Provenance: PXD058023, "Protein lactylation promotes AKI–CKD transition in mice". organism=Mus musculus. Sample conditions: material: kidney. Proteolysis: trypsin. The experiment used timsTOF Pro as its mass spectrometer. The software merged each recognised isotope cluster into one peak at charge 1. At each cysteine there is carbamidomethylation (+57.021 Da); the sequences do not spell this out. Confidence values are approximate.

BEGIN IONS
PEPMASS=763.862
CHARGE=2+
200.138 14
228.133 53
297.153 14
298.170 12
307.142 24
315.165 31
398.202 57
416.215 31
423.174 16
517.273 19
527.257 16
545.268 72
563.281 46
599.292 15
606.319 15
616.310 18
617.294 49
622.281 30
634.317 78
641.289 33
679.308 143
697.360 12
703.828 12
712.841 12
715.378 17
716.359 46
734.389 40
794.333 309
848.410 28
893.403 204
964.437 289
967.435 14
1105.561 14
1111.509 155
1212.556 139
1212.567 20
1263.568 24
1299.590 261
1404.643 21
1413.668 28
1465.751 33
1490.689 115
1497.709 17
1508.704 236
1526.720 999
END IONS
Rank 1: NLSTFAVDGK[Lactyl]DCK (prob. 0.75)
Neutral mass: 1525.709 Da
Fragment assignments:
307.14: y2
622.28: y4
679.31: y5
794.33: y6
893.40: y7
964.44: y8
1111.51: y9
1212.56: y10
1299.59: y11
228.13: b2
315.17: b3
416.22: b4
563.28: b5
634.32: b6
848.41: b8
1105.56: b10
641.29: y11-H2O^2+
297.15: b3-H2O
398.20: b4-H2O
545.27: b5-H2O
616.31: b6-H2O
617.29: b6-NH3
715.38: b7-H2O
716.36: b7-NH3
200.14: a2
606.32: a6
1526.72: precursor